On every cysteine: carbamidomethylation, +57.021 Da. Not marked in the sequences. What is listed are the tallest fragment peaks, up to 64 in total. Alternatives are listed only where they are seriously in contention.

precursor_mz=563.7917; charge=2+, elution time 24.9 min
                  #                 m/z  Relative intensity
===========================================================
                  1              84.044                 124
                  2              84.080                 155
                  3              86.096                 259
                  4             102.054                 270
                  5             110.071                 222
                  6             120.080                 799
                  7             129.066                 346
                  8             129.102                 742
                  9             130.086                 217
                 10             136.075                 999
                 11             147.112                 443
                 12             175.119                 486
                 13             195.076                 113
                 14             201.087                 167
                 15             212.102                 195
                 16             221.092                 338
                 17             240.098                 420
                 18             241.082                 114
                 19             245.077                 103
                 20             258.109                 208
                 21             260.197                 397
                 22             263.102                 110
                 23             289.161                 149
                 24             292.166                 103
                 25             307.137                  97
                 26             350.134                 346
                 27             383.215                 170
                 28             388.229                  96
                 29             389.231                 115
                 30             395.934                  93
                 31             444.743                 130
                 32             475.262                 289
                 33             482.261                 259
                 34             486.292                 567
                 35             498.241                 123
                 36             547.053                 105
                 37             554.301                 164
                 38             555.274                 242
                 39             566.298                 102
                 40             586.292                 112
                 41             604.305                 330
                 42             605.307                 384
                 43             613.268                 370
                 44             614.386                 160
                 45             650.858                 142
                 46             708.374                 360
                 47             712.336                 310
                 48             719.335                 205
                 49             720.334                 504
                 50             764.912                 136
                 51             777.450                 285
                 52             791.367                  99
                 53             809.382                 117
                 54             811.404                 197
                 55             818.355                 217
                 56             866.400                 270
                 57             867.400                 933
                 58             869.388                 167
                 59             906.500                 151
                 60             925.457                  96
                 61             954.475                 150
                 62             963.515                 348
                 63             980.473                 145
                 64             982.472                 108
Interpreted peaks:
ion	m/z
y1	147.112
y2	260.197
y4	486.292
y5	614.386
y6	777.450
y6++	389.231
y7	906.500
y8	963.515
y8++	482.261
b2	221.092
b3	350.134
b8	980.473
y1-H2O	129.102
y1-NH3	130.086
y7-H2O++	444.743
b6-H2O	720.334
prec-NH3++	555.274
internal-YK	292.166
imm E-H2O	84.044
imm K-NH3	84.080
imm L/I	86.096
imm E	102.054
imm Y	136.075
ID: YGEYKPELK, confident
Calculated monoisotopic mass: 1125.5706 Da | Mass error: -1.6 ppm | Matched intensity: 44% | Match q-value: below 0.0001 | Stretches of unproven order: P6-E7
Likely also present: EQFDESVNR (2+, m/z 562.25): y1 175.119, b2 258.109, y2 289.161, y3 388.229, y4 475.262, y5 604.305, y6 719.335, y7 866.400

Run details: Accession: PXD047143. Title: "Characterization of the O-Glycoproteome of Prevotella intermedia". Organism of origin: Prevotella intermedia ATCC 25611 = DSM 20706. Conditions of this sample: strain: ATCC 25611. Enzyme used for proteolysis: trypsin. Instrument for these spectra: Orbitrap Fusion Lumos.